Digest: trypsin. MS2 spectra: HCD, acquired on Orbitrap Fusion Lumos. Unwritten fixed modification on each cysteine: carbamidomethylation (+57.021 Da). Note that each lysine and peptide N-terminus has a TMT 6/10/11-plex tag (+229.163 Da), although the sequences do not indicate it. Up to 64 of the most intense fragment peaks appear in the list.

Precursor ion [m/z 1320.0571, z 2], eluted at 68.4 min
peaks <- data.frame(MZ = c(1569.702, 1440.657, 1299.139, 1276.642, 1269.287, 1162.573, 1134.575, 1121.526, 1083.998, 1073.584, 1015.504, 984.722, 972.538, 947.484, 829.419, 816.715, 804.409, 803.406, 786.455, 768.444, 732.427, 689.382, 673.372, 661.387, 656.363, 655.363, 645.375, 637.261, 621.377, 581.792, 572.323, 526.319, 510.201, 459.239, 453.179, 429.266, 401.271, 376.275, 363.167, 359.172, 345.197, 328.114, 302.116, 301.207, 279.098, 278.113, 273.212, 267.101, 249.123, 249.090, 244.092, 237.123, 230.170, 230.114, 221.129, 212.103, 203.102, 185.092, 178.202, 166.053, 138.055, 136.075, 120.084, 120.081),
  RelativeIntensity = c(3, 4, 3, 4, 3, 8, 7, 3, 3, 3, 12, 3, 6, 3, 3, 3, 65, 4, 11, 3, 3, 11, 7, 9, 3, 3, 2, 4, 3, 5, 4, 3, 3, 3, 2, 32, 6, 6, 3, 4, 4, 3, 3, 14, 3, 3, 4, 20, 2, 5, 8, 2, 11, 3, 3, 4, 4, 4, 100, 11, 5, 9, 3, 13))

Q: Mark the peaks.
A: 120.08 is immonium F, 136.08 is immonium Y, 166.05 is y1, 203.10 is y2-CH4SO, 212.10 is internal-PN, 221.13 is internal-FT-CO, 230.17 is cleaved tag, 249.09 is y2-H2O, 249.12 is internal-FT, 267.10 is y2, 273.21 is a1, 278.11 is internal-YGG, 279.10 is internal-YD, 301.21 is b1, 359.17 is internal-PNF, 363.17 is internal-GGFT, 401.27 is a2, 429.27 is b2, 453.18 is y4-H2O, 510.20 is y5-H2O, 526.32 is b3, 637.26 is internal-PNFYD, 661.39 is a4, 689.38 is b4, 804.41 is b5, 1015.50 is b7, 1134.58 is a8, 1162.57 is b8, 1440.66 is b10, 1569.70 is b11

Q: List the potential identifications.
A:
- AQPYDPNFYDETYDYGGFTM[+15.9949] (prob. 0.99)

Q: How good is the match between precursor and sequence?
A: From the calculated m/z, 1320.0597, an error of -2.0 ppm follows.

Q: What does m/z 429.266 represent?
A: m/z 429.266: b2, the first 2 residues (AQ), charge 1+.